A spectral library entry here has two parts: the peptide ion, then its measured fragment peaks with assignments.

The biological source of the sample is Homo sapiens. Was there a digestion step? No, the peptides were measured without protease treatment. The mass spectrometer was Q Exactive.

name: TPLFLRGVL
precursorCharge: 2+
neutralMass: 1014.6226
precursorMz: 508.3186
mz_array: [120.078, 129.102, 132.102, 136.076, 166.086, 171.112, 183.149, 185.165, 186.124, 199.107, 199.181, 211.144, 213.160, 216.077, 231.113, 233.094, 233.166, 240.134, 249.121, 259.092, 260.196, 267.149, 276.134, 277.116, 294.145, 295.144, 312.191, 317.218, 326.722, 328.096, 333.192, 346.713, 347.215, 355.197, 362.084, 368.693, 377.692, 381.188, 388.148, 402.193, 406.161, 420.212, 424.188, 429.220, 433.158, 436.276, 442.774, 464.285, 485.758, 489.900, 490.177, 500.786, 510.279, 523.282, 546.244, 553.229, 555.256, 557.382, 562.201, 567.352, 575.319, 589.248, 593.329, 599.877, 607.329, 625.334, 636.369, 658.265, 664.390, 670.346, 674.323, 675.288, 676.395, 690.292, 692.420, 704.453, 720.418, 722.368, 726.330, 743.355, 756.341, 761.368, 771.349, 785.356, 788.365, 789.366, 803.379, 817.382, 817.530, 849.479, 857.428, 869.437, 874.442, 884.420, 901.442, 902.446, 914.576, 987.528, 1015.645, 1355.784]
intensity_array: [1.000, 0.341, 0.169, 0.025, 0.077, 0.098, 0.109, 0.137, 0.147, 0.072, 0.041, 0.052, 0.051, 0.033, 0.029, 0.084, 0.032, 0.042, 0.034, 0.035, 0.076, 0.503, 0.109, 0.138, 0.040, 0.133, 0.037, 0.099, 0.027, 0.039, 0.084, 0.034, 0.042, 0.067, 0.039, 0.024, 0.024, 0.035, 0.029, 0.028, 0.040, 0.024, 0.040, 0.043, 0.046, 0.027, 0.024, 0.121, 0.028, 0.027, 0.050, 0.027, 0.497, 0.026, 0.028, 0.040, 0.028, 0.086, 0.058, 0.027, 0.032, 0.034, 0.080, 0.026, 0.081, 0.024, 0.026, 0.048, 0.042, 0.024, 0.029, 0.054, 0.032, 0.124, 0.216, 0.405, 0.155, 0.293, 0.030, 0.037, 0.030, 0.046, 0.244, 0.048, 0.041, 0.325, 0.130, 0.030, 0.393, 0.041, 0.026, 0.223, 0.497, 0.116, 0.051, 0.426, 0.328, 0.103, 0.058, 0.053]
ann: ["immonium F", null, "y1", null, null, "a2", null, null, null, "b2", null, null, "y2-18", null, null, null, null, null, null, null, null, null, null, null, null, null, "b3", null, null, null, null, null, null, null, null, null, null, null, null, null, null, null, null, null, null, null, "b8^2", null, null, null, null, null, null, null, null, null, null, "y5", null, null, null, null, null, null, null, null, null, null, null, null, null, null, null, null, null, "y6", null, null, null, null, null, null, null, null, null, null, null, null, "y7", null, null, null, null, null, null, null, "y8", null, null, null]
Match confidence: very high, 99%

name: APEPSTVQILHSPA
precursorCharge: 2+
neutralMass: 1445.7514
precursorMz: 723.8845
mz_array: [127.071, 129.054, 131.070, 135.103, 136.075, 141.102, 147.739, 149.081, 160.007, 169.097, 177.032, 179.047, 185.093, 187.095, 187.108, 199.108, 205.107, 223.118, 225.098, 227.103, 261.133, 274.140, 279.143, 297.155, 298.140, 353.181, 371.191, 409.204, 411.196, 489.617, 519.261, 532.819, 587.315, 631.333, 637.360, 638.897, 655.884, 684.784, 714.877, 765.427, 876.503, 880.851, 927.025, 963.531, 965.535, 1036.564, 1052.556, 1092.569, 1131.609, 1149.623, 1260.651, 1308.752, 1326.761, 1445.736]
intensity_array: [0.045, 0.150, 0.398, 0.042, 0.055, 0.169, 0.038, 0.223, 0.040, 0.271, 0.242, 0.051, 0.045, 0.097, 0.169, 0.052, 0.172, 0.142, 0.059, 0.205, 0.126, 0.115, 0.194, 0.109, 0.207, 0.107, 0.100, 0.054, 0.091, 0.046, 0.065, 0.051, 0.072, 0.110, 0.079, 0.122, 0.051, 0.114, 0.081, 0.081, 0.076, 0.070, 0.067, 0.414, 0.013, 0.142, 0.088, 0.077, 0.146, 1.000, 0.094, 0.542, 0.330, 0.730]
ann: [null, null, null, null, null, "a2", null, null, null, "b2", null, null, null, null, "y2", null, null, null, null, null, null, "y3", null, null, "b3", null, null, null, "y4", null, null, null, "b11^2", "y12-17^2", "y6", null, null, null, "p-18^2", "y7", null, null, null, null, "y9", "b10", "y10", null, "y11-18", "y11", "b12", null, null, null]
Match confidence: very high, 99%